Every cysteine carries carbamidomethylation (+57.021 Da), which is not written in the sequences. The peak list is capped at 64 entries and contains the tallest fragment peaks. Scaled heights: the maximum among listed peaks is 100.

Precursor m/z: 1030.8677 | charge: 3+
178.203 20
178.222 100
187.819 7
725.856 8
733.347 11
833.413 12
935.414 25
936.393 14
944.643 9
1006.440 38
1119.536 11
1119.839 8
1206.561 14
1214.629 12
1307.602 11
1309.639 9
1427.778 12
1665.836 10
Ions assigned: y6 (733.347) | y8 +SD (935.414) | y9 +A (1006.440) | y10 +L (1119.536) | y11 +S (1206.561) | y12 +T (1307.602) | b10 (1214.629) | y23-H2O(2+) (1309.639)
Sequence: VLELDSVK[GG]SEIVPLFTSLASDEQDSVR [good]
Molecular formula: C134H220N34O49
Theoretical neutral mass: 3089.5768 Da
Matched intensity: 40%
Bonds covered: 7 of 26
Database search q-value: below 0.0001
From protein: Serine/threonine-protein phosphatase 2A 65 kDa regulatory subunit A beta isoform (PPP2R1B, P30154)
Measured neutral mass: 3089.581 Da
Order not fixed by the main ion series: V1-E10, I11-F15, S20-D21, E22-R27

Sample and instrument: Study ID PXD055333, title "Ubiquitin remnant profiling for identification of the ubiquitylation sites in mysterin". Taxon: Homo sapiens. Sample details: strain: HEK293T; material: cells; genotype: mysterin wild type overexpression; extract: K-ε-GG ubiquitin remnant peptide enrichment. For digestion, trypsin was used. Tandem mass spectra were obtained on Orbitrap Fusion Lumos by means of HCD fragmentation.